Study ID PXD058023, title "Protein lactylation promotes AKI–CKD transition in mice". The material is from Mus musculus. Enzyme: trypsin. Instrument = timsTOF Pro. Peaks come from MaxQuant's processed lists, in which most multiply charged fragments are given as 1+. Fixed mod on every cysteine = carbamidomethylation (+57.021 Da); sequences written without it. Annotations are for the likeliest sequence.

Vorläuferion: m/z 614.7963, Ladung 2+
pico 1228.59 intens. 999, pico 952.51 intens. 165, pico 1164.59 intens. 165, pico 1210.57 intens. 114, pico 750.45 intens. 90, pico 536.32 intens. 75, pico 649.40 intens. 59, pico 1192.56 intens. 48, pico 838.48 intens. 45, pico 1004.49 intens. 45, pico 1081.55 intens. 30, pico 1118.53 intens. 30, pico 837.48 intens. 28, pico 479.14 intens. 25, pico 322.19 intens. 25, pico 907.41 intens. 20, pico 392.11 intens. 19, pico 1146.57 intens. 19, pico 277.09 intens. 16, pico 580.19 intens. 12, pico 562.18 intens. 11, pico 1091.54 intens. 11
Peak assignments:
277.09	b2
322.19	y2
392.11	b3
479.14	b4
536.32	y3
562.18	b5-H2O
580.19	b5
649.40	y4
750.45	y5
837.48	y6
907.41	b7
952.51	y7
1081.55	y8
1228.59	parent
Interpretation: M(ox)EDSTLK(hib)FR, fairly confident
Mods: oxidation on M1 and hydroxyisobutyrylation on K7
Error: -2.0 ppm
Explained intensity: 77%
Source protein: Sulfotransferase 1 family member D1 (Sult1d1, Q3UZZ6)
Organism: Mus musculus
Neutral mass: 1227.578 Da
Stretches of unproven order: F8-R9